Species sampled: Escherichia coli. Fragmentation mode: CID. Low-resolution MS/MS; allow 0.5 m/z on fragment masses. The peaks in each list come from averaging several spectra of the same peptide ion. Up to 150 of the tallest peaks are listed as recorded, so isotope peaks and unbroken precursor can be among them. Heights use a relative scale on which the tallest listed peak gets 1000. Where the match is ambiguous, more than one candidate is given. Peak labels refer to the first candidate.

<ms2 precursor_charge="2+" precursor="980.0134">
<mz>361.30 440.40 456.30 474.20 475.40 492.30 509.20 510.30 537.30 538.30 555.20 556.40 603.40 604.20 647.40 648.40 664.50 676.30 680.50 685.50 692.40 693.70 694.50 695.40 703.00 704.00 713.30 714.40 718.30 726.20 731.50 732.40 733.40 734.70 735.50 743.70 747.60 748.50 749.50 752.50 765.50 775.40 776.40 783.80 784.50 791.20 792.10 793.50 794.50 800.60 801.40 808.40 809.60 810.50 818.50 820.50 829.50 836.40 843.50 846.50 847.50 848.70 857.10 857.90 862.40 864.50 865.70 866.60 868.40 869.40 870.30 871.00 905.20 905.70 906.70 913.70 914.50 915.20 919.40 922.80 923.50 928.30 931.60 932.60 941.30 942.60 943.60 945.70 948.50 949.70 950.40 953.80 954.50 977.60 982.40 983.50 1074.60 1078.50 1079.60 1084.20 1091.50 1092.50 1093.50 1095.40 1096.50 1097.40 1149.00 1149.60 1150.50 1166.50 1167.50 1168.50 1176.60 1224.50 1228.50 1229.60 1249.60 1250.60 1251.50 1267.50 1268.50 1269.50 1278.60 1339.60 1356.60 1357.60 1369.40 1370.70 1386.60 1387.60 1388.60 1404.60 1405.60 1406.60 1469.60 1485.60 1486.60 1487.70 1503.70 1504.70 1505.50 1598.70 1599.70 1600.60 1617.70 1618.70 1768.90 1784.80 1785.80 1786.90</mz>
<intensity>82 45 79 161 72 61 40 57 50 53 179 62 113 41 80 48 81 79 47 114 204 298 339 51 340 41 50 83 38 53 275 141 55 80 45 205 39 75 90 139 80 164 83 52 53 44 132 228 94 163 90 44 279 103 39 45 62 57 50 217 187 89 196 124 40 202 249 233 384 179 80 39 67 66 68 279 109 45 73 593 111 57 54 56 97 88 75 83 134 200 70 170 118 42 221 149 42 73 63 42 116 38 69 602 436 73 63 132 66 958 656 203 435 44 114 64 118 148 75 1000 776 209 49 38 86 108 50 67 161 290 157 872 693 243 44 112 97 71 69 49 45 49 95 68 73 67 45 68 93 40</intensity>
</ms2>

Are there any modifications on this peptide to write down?
Nope.

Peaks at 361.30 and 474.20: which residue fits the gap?
The residue mass of leucine or isoleucine (L/I) is 113.08, which matches the gap of 112.90.

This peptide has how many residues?
Its length is 16 residues.

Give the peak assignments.
361.30 y2 +WR; 474.20 y3 +I; 603.40 y4 +E; 731.50 y5 +Q; 868.40 y6 +H; 982.40 y7 +N; 1095.40 y8 +I; 1166.50 y9 +A; 1267.50 y10 +T; 1404.60 y11 +H; 703.00 y11++; 1503.70 y12 +V; 752.50 y12++; 1617.70 y13 +N; 809.60 y13++; 922.80 y15++ +IL; 555.20 b5; 692.40 b6 +H; 793.50 b7 +T; 864.50 b8 +A; 977.60 b9 +I; 1091.50 b10 +N; 1228.50 b11 +H; 1356.60 b12 +Q; 1485.60 b13 +E; 1598.70 b14 +I; 1784.80 b15 +W; 713.30 y5-H2O; 1078.50 y8-NH3; 1249.60 y10-H2O; 1250.60 y10-NH3; 1386.60 y11-H2O; 1387.60 y11-NH3; 1599.70 y13-H2O; 537.30 b5-H2O; 538.30 b5-NH3; 775.40 b7-H2O; 846.50 b8-H2O; 1074.60 b10-NH3; 1339.60 b12-NH3; 836.40 a8; 732.40 y5 isotope; 794.50 b7 isotope; 869.40 y6 isotope; 983.50 y7 isotope; 1079.60 y8-NH3 isotope; 1092.50 b10 isotope; 1096.50 y8 isotope; 1167.50 y9 isotope; 1229.60 b11 isotope; 1251.50 y10-NH3 isotope; 1268.50 y10 isotope; 1388.60 y11-NH3 isotope; 1405.60 y11 isotope; 1486.60 b13 isotope; 1504.70 y12 isotope; 1600.60 y13-H2O isotope; 1618.70 y13 isotope; 1785.80 b15 isotope

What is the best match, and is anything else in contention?
DILNVHTAINHQEIWR
Certainty: 0.99

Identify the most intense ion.
The ion y10 accounts for m/z 1267.50: the last 10 residues (TAINHQEIWR), charge 1+.

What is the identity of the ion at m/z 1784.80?
m/z 1784.80: b15, the first 15 residues (DILNVHTAINHQEIW), charge 1+.